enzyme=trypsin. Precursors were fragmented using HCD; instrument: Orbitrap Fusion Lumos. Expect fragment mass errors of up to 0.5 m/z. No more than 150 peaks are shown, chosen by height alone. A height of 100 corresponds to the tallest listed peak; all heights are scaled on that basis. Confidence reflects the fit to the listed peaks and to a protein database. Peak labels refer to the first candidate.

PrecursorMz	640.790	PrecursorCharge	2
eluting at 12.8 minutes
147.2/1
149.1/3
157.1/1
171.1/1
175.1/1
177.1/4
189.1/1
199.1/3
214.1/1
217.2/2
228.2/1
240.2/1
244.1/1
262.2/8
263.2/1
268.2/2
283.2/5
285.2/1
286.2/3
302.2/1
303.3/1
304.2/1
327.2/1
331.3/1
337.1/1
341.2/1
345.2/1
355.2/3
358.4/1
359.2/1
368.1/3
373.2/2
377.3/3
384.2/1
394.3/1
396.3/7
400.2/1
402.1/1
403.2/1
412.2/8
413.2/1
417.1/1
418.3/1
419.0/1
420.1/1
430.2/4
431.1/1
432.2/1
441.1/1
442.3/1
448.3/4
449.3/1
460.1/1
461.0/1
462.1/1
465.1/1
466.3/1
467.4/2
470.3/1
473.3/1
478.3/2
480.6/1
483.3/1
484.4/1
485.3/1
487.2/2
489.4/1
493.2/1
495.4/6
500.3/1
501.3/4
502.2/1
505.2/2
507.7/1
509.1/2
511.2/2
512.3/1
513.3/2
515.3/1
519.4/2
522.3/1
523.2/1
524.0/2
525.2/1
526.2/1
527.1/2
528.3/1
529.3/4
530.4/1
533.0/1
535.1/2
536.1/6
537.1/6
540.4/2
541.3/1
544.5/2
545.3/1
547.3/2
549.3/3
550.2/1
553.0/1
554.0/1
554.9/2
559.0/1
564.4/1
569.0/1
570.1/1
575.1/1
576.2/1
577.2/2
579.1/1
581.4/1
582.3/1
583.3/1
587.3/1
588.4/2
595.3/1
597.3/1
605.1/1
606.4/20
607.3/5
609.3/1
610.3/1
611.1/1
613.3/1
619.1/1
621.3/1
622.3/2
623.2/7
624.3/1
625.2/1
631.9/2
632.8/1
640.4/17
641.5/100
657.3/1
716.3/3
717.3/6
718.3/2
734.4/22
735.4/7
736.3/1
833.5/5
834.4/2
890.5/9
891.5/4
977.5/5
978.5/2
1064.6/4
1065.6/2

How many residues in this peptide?
It has 13 residues.

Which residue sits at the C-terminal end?
Arginine, written R.

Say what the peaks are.
175.1 [y1 +R], 262.2 [y2 +S], 377.3 [y3 +D], 549.3 [y5 +TA], 606.4 [y6 +G], 734.4 [y7 +Q], 890.5 [y9 +GV], 977.5 [y10 +S], 1064.6 [y11 +S], 217.2 [b2 +ES], 547.3 [b6], 717.3 [y7-NH3], 199.1 [b2-H2O], 286.2 [b3-H2O], 373.2 [b4-H2O], 529.3 [b6-H2O], 657.3 [b7-H2O], 631.9 [prec-H2O++], 530.4 [b6-H2O isotope], 550.2 [y5 isotope], 607.3 [y6 isotope], 718.3 [y7-NH3 isotope], 735.4 [y7 isotope], 891.5 [y9 isotope], 978.5 [y10 isotope], 1065.6 [y11 isotope]

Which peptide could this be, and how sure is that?
ESSSGVQGTADSR
Estimated confidence: very high, 99%
Other candidates: nothing close